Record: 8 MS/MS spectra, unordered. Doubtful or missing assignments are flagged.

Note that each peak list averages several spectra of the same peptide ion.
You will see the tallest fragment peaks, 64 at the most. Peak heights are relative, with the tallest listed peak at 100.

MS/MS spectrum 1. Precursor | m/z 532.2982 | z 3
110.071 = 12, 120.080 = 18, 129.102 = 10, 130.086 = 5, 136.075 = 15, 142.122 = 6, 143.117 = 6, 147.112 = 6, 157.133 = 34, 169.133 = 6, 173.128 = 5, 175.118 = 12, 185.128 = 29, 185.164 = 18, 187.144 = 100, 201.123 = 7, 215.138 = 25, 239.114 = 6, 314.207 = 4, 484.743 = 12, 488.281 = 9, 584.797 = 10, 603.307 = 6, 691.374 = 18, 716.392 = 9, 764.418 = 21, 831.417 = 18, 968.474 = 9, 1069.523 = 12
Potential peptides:
- TIVLVTHDIDEALR (0.99)
Identified fragments:
110.071 = 12 (Imm-H), 120.080 = 18 (unassigned), 129.102 = 10 (unassigned), 130.086 = 5 (unassigned), 136.075 = 15 (unassigned), 142.122 = 6 (unassigned), 143.117 = 6 (unassigned), 147.112 = 6 (unassigned), 157.133 = 34 (int(AL-CO)), 169.133 = 6 (unassigned), 173.128 = 5 (int(VT-CO)), 175.118 = 12 (y1), 185.128 = 29 (int(AL)), 185.164 = 18 (unassigned), 187.144 = 100 (a2), 201.123 = 7 (int(VT)), 215.138 = 25 (b2), 239.114 = 6 (int(TH)), 314.207 = 4 (b3), 484.743 = 12 (y8 2+), 488.281 = 9 (y4), 584.797 = 10 (y10 2+), 603.307 = 6 (y5), 691.374 = 18 (unassigned), 716.392 = 9 (y6), 764.418 = 21 (unassigned), 831.417 = 18 (y7), 968.474 = 9 (y8), 1069.523 = 12 (y9)

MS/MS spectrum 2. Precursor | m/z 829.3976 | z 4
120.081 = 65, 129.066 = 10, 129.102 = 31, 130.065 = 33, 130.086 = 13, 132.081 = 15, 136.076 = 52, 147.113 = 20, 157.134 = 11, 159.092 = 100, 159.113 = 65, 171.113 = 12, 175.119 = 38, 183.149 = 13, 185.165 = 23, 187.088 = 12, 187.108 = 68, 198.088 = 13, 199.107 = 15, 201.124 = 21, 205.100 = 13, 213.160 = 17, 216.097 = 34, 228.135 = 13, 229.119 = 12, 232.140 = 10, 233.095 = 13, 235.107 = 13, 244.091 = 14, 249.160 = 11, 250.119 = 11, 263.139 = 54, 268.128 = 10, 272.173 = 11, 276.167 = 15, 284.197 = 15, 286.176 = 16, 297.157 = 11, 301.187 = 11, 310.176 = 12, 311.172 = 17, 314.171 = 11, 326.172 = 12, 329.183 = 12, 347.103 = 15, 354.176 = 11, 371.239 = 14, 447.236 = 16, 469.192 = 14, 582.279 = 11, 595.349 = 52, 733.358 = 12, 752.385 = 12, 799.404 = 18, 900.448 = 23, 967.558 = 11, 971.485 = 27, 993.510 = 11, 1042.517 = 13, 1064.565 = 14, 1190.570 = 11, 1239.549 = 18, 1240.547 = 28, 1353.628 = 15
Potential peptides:
- SVVSQPEN(deam)GLYHFTWPLDSNAATGMWHIR (0.70)
- SVVSQPENGLYHFTWPLDSN(deam)AATGMWHIR (0.20)
These differ only in where the modification sits.
Identified fragments (first sequence):
120.081 = 65 (Imm-F), 129.066 = 10 (unassigned), 129.102 = 31 (unassigned), 130.065 = 33 (unassigned), 130.086 = 13 (unassigned), 132.081 = 15 (unassigned), 136.076 = 52 (Imm-Y), 147.113 = 20 (unassigned), 157.134 = 11 (unassigned), 159.092 = 100 (Imm-W), 159.113 = 65 (a2), 171.113 = 12 (unassigned), 175.119 = 38 (y1), 183.149 = 13 (unassigned), 185.165 = 23 (unassigned), 187.088 = 12 (unassigned), 187.108 = 68 (b2), 198.088 = 13 (unassigned), 199.107 = 15 (unassigned), 201.124 = 21 (unassigned), 205.100 = 13 (unassigned), 213.160 = 17 (unassigned), 216.097 = 34 (unassigned), 228.135 = 13 (unassigned), 229.119 = 12 (unassigned), 232.140 = 10 (unassigned), 233.095 = 13 (unassigned), 235.107 = 13 (unassigned), 244.091 = 14 (unassigned), 249.160 = 11 (unassigned), 250.119 = 11 (unassigned), 263.139 = 54 (unassigned), 268.128 = 10 (unassigned), 272.173 = 11 (unassigned), 276.167 = 15 (unassigned), 284.197 = 15 (unassigned), 286.176 = 16 (b3), 297.157 = 11 (unassigned), 301.187 = 11 (unassigned), 310.176 = 12 (unassigned), 311.172 = 17 (unassigned), 314.171 = 11 (unassigned), 326.172 = 12 (int(PLD)), 329.183 = 12 (unassigned), 347.103 = 15 (unassigned), 354.176 = 11 (unassigned), 371.239 = 14 (unassigned), 447.236 = 16 (unassigned), 469.192 = 14 (unassigned), 582.279 = 11 (unassigned), 595.349 = 52 (unassigned), 733.358 = 12 (unassigned), 752.385 = 12 (unassigned), 799.404 = 18 (y6), 900.448 = 23 (y7), 967.558 = 11 (unassigned), 971.485 = 27 (y8), 993.510 = 11 (unassigned), 1042.517 = 13 (y9), 1064.565 = 14 (unassigned), 1190.570 = 11 (unassigned), 1239.549 = 18 (unassigned), 1240.547 = 28 (unassigned), 1353.628 = 15 (unassigned)

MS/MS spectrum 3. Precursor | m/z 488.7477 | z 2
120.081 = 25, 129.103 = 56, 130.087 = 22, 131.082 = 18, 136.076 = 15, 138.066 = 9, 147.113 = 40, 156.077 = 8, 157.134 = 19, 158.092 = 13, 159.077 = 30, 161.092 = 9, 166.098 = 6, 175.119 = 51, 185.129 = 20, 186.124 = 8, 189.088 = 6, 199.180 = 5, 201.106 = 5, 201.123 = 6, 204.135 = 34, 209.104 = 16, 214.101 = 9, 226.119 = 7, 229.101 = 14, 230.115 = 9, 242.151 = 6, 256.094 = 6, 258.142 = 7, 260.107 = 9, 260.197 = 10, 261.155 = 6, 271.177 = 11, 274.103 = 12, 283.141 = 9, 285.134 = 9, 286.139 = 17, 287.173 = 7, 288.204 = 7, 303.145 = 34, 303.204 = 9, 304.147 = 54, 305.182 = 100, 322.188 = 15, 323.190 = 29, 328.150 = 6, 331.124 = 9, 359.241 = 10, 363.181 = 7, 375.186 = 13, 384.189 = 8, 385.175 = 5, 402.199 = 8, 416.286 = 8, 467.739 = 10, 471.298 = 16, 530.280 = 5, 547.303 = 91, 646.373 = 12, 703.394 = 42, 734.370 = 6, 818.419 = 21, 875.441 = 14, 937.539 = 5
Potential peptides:
- TGDGVGMAIR (0.99)
Identified fragments:
120.081 = 25 (unassigned), 129.103 = 56 (unassigned), 130.087 = 22 (unassigned), 131.082 = 18 (a2), 136.076 = 15 (unassigned), 138.066 = 9 (unassigned), 147.113 = 40 (unassigned), 156.077 = 8 (unassigned), 157.134 = 19 (unassigned), 158.092 = 13 (y1-NH3), 159.077 = 30 (b2), 161.092 = 9 (unassigned), 166.098 = 6 (unassigned), 175.119 = 51 (y1), 185.129 = 20 (unassigned), 186.124 = 8 (unassigned), 189.088 = 6 (unassigned), 199.180 = 5 (unassigned), 201.106 = 5 (unassigned), 201.123 = 6 (unassigned), 204.135 = 34 (unassigned), 209.104 = 16 (unassigned), 214.101 = 9 (unassigned), 226.119 = 7 (unassigned), 229.101 = 14 (unassigned), 230.115 = 9 (unassigned), 242.151 = 6 (unassigned), 256.094 = 6 (b3-H2O), 258.142 = 7 (unassigned), 260.107 = 9 (int(GMA)), 260.197 = 10 (unassigned), 261.155 = 6 (unassigned), 271.177 = 11 (y2-NH3), 274.103 = 12 (b3), 283.141 = 9 (unassigned), 285.134 = 9 (unassigned), 286.139 = 17 (unassigned), 287.173 = 7 (unassigned), 288.204 = 7 (y2), 303.145 = 34 (unassigned), 303.204 = 9 (unassigned), 304.147 = 54 (unassigned), 305.182 = 100 (unassigned), 322.188 = 15 (unassigned), 323.190 = 29 (unassigned), 328.150 = 6 (unassigned), 331.124 = 9 (b4), 359.241 = 10 (y3), 363.181 = 7 (unassigned), 375.186 = 13 (unassigned), 384.189 = 8 (unassigned), 385.175 = 5 (unassigned), 402.199 = 8 (unassigned), 416.286 = 8 (unassigned), 467.739 = 10 (unassigned), 471.298 = 16 (unassigned), 530.280 = 5 (y5-NH3), 547.303 = 91 (y5), 646.373 = 12 (y6), 703.394 = 42 (y7), 734.370 = 6 (unassigned), 818.419 = 21 (y8), 875.441 = 14 (y9), 937.539 = 5 (unassigned)

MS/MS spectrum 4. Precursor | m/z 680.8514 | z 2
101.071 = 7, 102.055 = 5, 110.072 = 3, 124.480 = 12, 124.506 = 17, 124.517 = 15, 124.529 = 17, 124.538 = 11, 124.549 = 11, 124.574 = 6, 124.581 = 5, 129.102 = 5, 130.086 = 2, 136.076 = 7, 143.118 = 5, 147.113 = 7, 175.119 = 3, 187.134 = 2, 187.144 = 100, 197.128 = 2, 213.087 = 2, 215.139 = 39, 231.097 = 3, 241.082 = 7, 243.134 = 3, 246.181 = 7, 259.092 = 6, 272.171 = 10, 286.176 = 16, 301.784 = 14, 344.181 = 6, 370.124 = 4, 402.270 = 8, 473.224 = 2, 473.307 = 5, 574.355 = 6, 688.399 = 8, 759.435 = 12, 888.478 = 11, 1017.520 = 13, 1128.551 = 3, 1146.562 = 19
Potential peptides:
- TLEEEANTAGVVK (0.99)
Identified fragments:
101.071 = 7 (unassigned), 102.055 = 5 (Imm-E), 110.072 = 3 (unassigned), 124.480 = 12 (unassigned), 124.506 = 17 (unassigned), 124.517 = 15 (unassigned), 124.529 = 17 (unassigned), 124.538 = 11 (unassigned), 124.549 = 11 (unassigned), 124.574 = 6 (unassigned), 124.581 = 5 (unassigned), 129.102 = 5 (y1-H2O), 130.086 = 2 (y1-NH3), 136.076 = 7 (unassigned), 143.118 = 5 (unassigned), 147.113 = 7 (y1), 175.119 = 3 (unassigned), 187.134 = 2 (unassigned), 187.144 = 100 (a2), 197.128 = 2 (b2-H2O), 213.087 = 2 (unassigned), 215.139 = 39 (b2), 231.097 = 3 (int(EE-CO)), 241.082 = 7 (int(EE-H2O)), 243.134 = 3 (int(LE)), 246.181 = 7 (y2), 259.092 = 6 (int(EE)), 272.171 = 10 (unassigned), 286.176 = 16 (unassigned), 301.784 = 14 (unassigned), 344.181 = 6 (b3), 370.124 = 4 (unassigned), 402.270 = 8 (y4), 473.224 = 2 (b4), 473.307 = 5 (y5), 574.355 = 6 (y6), 688.399 = 8 (y7), 759.435 = 12 (y8), 888.478 = 11 (y9), 1017.520 = 13 (y10), 1128.551 = 3 (y11-H2O), 1146.562 = 19 (y11)

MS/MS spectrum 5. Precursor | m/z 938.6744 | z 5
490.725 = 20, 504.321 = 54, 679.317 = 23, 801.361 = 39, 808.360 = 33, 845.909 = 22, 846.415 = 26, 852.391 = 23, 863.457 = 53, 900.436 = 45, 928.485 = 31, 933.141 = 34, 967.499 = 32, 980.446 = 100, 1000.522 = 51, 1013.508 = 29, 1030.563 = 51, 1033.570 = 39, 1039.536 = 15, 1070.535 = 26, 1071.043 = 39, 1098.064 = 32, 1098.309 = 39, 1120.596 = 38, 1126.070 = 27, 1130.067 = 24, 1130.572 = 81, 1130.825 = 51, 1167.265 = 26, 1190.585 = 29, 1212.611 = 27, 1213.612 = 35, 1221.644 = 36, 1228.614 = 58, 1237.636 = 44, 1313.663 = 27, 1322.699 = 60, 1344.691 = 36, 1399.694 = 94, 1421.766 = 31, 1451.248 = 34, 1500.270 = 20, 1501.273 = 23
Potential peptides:
- TAEGGAEHVQPITGDNIVNVLDDFRQAGYTVVTTSSEQGKPLFK (0.90)
Identified fragments:
490.725 = 20 (b10 2+), 504.321 = 54 (y4), 679.317 = 23 (unassigned), 801.361 = 39 (unassigned), 808.360 = 33 (unassigned), 845.909 = 22 (b17 2+), 846.415 = 26 (b17 2+ isotope), 852.391 = 23 (b9), 863.457 = 53 (unassigned), 900.436 = 45 (unassigned), 928.485 = 31 (unassigned), 933.141 = 34 (unassigned), 967.499 = 32 (y26 3+), 980.446 = 100 (b10), 1000.522 = 51 (y27 3+), 1013.508 = 29 (unassigned), 1030.563 = 51 (unassigned), 1033.570 = 39 (y9), 1039.536 = 15 (unassigned), 1070.535 = 26 (unassigned), 1071.043 = 39 (unassigned), 1098.064 = 32 (unassigned), 1098.309 = 39 (unassigned), 1120.596 = 38 (y10), 1126.070 = 27 (unassigned), 1130.067 = 24 (unassigned), 1130.572 = 81 (unassigned), 1130.825 = 51 (unassigned), 1167.265 = 26 (y32 3+), 1190.585 = 29 (b12), 1212.611 = 27 (unassigned), 1213.612 = 35 (unassigned), 1221.644 = 36 (y11), 1228.614 = 58 (unassigned), 1237.636 = 44 (unassigned), 1313.663 = 27 (unassigned), 1322.699 = 60 (y12), 1344.691 = 36 (unassigned), 1399.694 = 94 (unassigned), 1421.766 = 31 (y13), 1451.248 = 34 (unassigned), 1500.270 = 20 (y27 2+), 1501.273 = 23 (unassigned)

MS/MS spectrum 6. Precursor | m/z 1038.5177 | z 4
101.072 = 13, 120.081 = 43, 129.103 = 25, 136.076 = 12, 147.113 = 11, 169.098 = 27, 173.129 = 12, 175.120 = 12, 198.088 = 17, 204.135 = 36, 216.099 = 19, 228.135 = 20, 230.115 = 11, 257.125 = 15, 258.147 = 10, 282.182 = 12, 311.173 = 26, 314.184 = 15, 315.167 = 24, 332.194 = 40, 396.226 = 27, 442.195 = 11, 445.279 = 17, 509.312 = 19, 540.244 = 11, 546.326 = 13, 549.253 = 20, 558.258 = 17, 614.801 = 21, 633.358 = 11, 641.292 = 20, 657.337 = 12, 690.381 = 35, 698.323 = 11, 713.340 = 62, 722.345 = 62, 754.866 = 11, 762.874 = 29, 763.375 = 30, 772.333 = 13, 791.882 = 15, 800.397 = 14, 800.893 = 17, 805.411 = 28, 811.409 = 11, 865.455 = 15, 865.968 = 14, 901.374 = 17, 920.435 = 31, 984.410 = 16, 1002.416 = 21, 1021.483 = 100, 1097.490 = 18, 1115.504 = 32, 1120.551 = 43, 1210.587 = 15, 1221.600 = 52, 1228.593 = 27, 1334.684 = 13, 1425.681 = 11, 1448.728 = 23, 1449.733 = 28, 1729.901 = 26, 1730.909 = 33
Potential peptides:
- TPNEAQMETLLNTVGFIGAQTGFPAIN(deam)LTVTDDGSTIQGK (0.80)
- TPNEAQMETLLN(deam)TVGFIGAQTGFPAINLTVTDDGSTIQGK (0.15)
These differ only in where the modification sits.
Identified fragments (first sequence):
101.072 = 13 (Imm-Q), 120.081 = 43 (Imm-F), 129.103 = 25 (y1-H2O), 136.076 = 12 (unassigned), 147.113 = 11 (y1), 169.098 = 27 (int(PA)), 173.129 = 12 (unassigned), 175.120 = 12 (unassigned), 198.088 = 17 (int(NT-H2O)), 204.135 = 36 (y2), 216.099 = 19 (int(NT)), 228.135 = 20 (int(LN)), 230.115 = 11 (int(QT)), 257.125 = 15 (int(GAQ)), 258.147 = 10 (int(TVG)), 282.182 = 12 (int(PAI)), 311.173 = 26 (unassigned), 314.184 = 15 (y3-H2O), 315.167 = 24 (y3-NH3), 332.194 = 40 (y3), 396.226 = 27 (unassigned), 442.195 = 11 (b4), 445.279 = 17 (y4), 509.312 = 19 (unassigned), 540.244 = 11 (int(PNEAQ)), 546.326 = 13 (y5), 549.253 = 20 (unassigned), 558.258 = 17 (unassigned), 614.801 = 21 (unassigned), 633.358 = 11 (y6), 641.292 = 20 (b6), 657.337 = 12 (unassigned), 690.381 = 35 (y7), 698.323 = 11 (unassigned), 713.340 = 62 (unassigned), 722.345 = 62 (unassigned), 754.866 = 11 (unassigned), 762.874 = 29 (unassigned), 763.375 = 30 (unassigned), 772.333 = 13 (b7), 791.882 = 15 (unassigned), 800.397 = 14 (unassigned), 800.893 = 17 (unassigned), 805.411 = 28 (y8), 811.409 = 11 (unassigned), 865.455 = 15 (unassigned), 865.968 = 14 (unassigned), 901.374 = 17 (b8), 920.435 = 31 (y9), 984.410 = 16 (b9-H2O), 1002.416 = 21 (b9), 1021.483 = 100 (y10), 1097.490 = 18 (b10-H2O), 1115.504 = 32 (b10), 1120.551 = 43 (y11), 1210.587 = 15 (b11-H2O), 1221.600 = 52 (y12), 1228.593 = 27 (b11), 1334.684 = 13 (y13), 1425.681 = 11 (b13-H2O), 1448.728 = 23 (unassigned), 1449.733 = 28 (unassigned), 1729.901 = 26 (unassigned), 1730.909 = 33 (unassigned)

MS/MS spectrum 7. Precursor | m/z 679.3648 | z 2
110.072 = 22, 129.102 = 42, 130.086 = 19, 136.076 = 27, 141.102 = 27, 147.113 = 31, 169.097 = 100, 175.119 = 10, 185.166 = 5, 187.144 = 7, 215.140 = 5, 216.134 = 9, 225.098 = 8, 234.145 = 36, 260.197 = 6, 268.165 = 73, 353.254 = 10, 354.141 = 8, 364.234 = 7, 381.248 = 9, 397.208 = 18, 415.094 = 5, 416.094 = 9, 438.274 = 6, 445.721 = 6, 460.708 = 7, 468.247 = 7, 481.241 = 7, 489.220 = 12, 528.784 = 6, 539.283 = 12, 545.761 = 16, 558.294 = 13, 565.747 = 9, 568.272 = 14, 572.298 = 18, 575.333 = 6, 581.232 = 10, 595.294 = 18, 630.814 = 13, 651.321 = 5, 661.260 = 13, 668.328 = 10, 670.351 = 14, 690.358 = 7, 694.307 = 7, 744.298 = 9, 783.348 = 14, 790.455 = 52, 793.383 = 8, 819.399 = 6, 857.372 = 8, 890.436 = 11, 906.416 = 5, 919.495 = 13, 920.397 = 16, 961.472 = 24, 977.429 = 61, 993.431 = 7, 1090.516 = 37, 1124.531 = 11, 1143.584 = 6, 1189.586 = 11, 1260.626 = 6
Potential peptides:
- TLSHEPGKVFSR (0.90)
Identified fragments:
110.072 = 22 (Imm-H), 129.102 = 42 (unassigned), 130.086 = 19 (unassigned), 136.076 = 27 (unassigned), 141.102 = 27 (unassigned), 147.113 = 31 (unassigned), 169.097 = 100 (unassigned), 175.119 = 10 (y1), 185.166 = 5 (unassigned), 187.144 = 7 (a2), 215.140 = 5 (b2), 216.134 = 9 (unassigned), 225.098 = 8 (unassigned), 234.145 = 36 (unassigned), 260.197 = 6 (unassigned), 268.165 = 73 (unassigned), 353.254 = 10 (unassigned), 354.141 = 8 (unassigned), 364.234 = 7 (unassigned), 381.248 = 9 (unassigned), 397.208 = 18 (unassigned), 415.094 = 5 (unassigned), 416.094 = 9 (unassigned), 438.274 = 6 (unassigned), 445.721 = 6 (unassigned), 460.708 = 7 (unassigned), 468.247 = 7 (unassigned), 481.241 = 7 (unassigned), 489.220 = 12 (unassigned), 528.784 = 6 (y9 2+), 539.283 = 12 (unassigned), 545.761 = 16 (unassigned), 558.294 = 13 (unassigned), 565.747 = 9 (unassigned), 568.272 = 14 (b5), 572.298 = 18 (y10 2+), 575.333 = 6 (unassigned), 581.232 = 10 (unassigned), 595.294 = 18 (unassigned), 630.814 = 13 (unassigned), 651.321 = 5 (unassigned), 661.260 = 13 (unassigned), 668.328 = 10 (unassigned), 670.351 = 14 (prec-H2O 2+), 690.358 = 7 (unassigned), 694.307 = 7 (unassigned), 744.298 = 9 (unassigned), 783.348 = 14 (unassigned), 790.455 = 52 (y7), 793.383 = 8 (unassigned), 819.399 = 6 (unassigned), 857.372 = 8 (unassigned), 890.436 = 11 (unassigned), 906.416 = 5 (unassigned), 919.495 = 13 (y8), 920.397 = 16 (unassigned), 961.472 = 24 (unassigned), 977.429 = 61 (unassigned), 993.431 = 7 (unassigned), 1090.516 = 37 (unassigned), 1124.531 = 11 (unassigned), 1143.584 = 6 (y10), 1189.586 = 11 (unassigned), 1260.626 = 6 (unassigned)

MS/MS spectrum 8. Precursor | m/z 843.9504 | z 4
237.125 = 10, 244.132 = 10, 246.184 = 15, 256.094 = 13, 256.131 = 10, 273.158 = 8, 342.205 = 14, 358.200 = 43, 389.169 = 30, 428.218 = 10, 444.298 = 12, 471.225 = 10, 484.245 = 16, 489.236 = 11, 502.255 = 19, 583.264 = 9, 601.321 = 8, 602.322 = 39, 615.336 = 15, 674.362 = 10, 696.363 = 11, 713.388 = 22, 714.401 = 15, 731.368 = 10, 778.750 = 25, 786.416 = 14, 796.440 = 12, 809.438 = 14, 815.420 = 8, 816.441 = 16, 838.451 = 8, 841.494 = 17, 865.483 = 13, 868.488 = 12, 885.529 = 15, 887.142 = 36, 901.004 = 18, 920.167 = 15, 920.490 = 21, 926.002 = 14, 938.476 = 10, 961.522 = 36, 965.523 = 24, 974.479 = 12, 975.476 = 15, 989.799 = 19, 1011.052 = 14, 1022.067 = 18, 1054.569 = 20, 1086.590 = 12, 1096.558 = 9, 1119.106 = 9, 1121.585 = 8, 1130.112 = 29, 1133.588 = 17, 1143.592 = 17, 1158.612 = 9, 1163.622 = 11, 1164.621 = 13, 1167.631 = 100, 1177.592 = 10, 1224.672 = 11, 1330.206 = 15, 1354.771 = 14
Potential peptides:
- SSVDILVPDLPESVADATVATWHKKPGDAVVR (0.90)
Identified fragments:
237.125 = 10 (unassigned), 244.132 = 10 (unassigned), 246.184 = 15 (unassigned), 256.094 = 13 (unassigned), 256.131 = 10 (b3-H2O), 273.158 = 8 (unassigned), 342.205 = 14 (int(DIL)), 358.200 = 43 (unassigned), 389.169 = 30 (b4), 428.218 = 10 (unassigned), 444.298 = 12 (y4), 471.225 = 10 (unassigned), 484.245 = 16 (b5-H2O), 489.236 = 11 (unassigned), 502.255 = 19 (b5), 583.264 = 9 (unassigned), 601.321 = 8 (unassigned), 602.322 = 39 (unassigned), 615.336 = 15 (b6), 674.362 = 10 (y19 3+), 696.363 = 11 (y7-NH3), 713.388 = 22 (y7), 714.401 = 15 (b7), 731.368 = 10 (unassigned), 778.750 = 25 (y22 3+), 786.416 = 14 (unassigned), 796.440 = 12 (unassigned), 809.438 = 14 (unassigned), 815.420 = 8 (unassigned), 816.441 = 16 (y23 3+), 838.451 = 8 (unassigned), 841.494 = 17 (y8), 865.483 = 13 (unassigned), 868.488 = 12 (y16 2+), 885.529 = 15 (unassigned), 887.142 = 36 (y25 3+), 901.004 = 18 (unassigned), 920.167 = 15 (y26 3+), 920.490 = 21 (y26 3+ isotope), 926.002 = 14 (y17 2+), 938.476 = 10 (unassigned), 961.522 = 36 (y18 2+), 965.523 = 24 (unassigned), 974.479 = 12 (unassigned), 975.476 = 15 (unassigned), 989.799 = 19 (unassigned), 1011.052 = 14 (y19 2+), 1022.067 = 18 (unassigned), 1054.569 = 20 (y20 2+), 1086.590 = 12 (unassigned), 1096.558 = 9 (unassigned), 1119.106 = 9 (y21 2+), 1121.585 = 8 (unassigned), 1130.112 = 29 (unassigned), 1133.588 = 17 (unassigned), 1143.592 = 17 (unassigned), 1158.612 = 9 (y22-H2O 2+), 1163.622 = 11 (unassigned), 1164.621 = 13 (unassigned), 1167.631 = 100 (y22 2+), 1177.592 = 10 (unassigned), 1224.672 = 11 (unassigned), 1330.206 = 15 (y25 2+), 1354.771 = 14 (unassigned)

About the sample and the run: Derived from Escherichia coli. Fragment ions were generated by HCD.